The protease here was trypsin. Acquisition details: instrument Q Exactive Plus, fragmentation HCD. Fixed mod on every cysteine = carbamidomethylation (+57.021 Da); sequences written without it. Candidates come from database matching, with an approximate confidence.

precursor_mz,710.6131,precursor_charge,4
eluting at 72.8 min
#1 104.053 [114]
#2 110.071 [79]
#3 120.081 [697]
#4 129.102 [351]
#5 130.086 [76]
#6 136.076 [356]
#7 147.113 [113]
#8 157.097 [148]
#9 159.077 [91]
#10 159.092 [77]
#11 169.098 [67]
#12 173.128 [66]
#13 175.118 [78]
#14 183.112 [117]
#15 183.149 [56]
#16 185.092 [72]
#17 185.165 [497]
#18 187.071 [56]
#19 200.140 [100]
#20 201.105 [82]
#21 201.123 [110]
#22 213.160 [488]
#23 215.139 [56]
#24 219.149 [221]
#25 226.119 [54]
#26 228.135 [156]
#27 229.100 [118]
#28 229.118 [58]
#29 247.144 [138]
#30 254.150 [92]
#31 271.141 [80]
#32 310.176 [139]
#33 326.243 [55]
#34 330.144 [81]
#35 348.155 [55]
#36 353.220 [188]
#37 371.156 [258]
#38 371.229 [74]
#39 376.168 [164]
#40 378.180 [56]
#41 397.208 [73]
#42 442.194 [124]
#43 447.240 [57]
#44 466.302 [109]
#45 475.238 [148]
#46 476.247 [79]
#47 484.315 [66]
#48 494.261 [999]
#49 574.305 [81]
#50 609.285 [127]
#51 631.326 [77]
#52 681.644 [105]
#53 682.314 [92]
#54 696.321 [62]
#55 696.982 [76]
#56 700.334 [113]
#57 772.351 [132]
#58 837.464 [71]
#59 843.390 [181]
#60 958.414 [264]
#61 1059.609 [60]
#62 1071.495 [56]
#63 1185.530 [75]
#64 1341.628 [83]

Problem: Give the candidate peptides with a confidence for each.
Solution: VIISAPSADAPMFVVGVNLDAYDPSYK (99%)

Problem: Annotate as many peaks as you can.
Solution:
104.053 imm(M)
120.081 imm(F)
129.102 y1-18
130.086 y1-17
136.076 imm(Y)
147.113 y1
157.097 int VG
159.077 int SA
169.098 int AP
173.128 int IS-28
183.112 int IS-18
185.092 int PS
185.165 a2
187.071 int AD
200.140 int NL-28
201.105 int PM-28
201.123 int IS
213.160 b2
219.149 int FV-28
228.135 int NL
229.100 int PM
229.118 int LD
247.144 int FV
271.141 int GVN
310.176 y2
326.243 b3
330.144 int PSY-18
348.155 int PSY
371.156 int PSAD
376.168 int PMF
397.208 y3
442.194 int PSADA
466.302 b5-18
475.238 int PMFV
476.247 y4-18
484.315 b5
494.261 y4
574.305 int PMFVV
609.285 y5
631.326 int PMFVVG
772.351 y6
843.390 y7
958.414 y8
1071.495 y9
1185.530 y10
1341.628 y12

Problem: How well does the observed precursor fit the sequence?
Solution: Theoretical m/z 710.6110; mass error +2.9 ppm.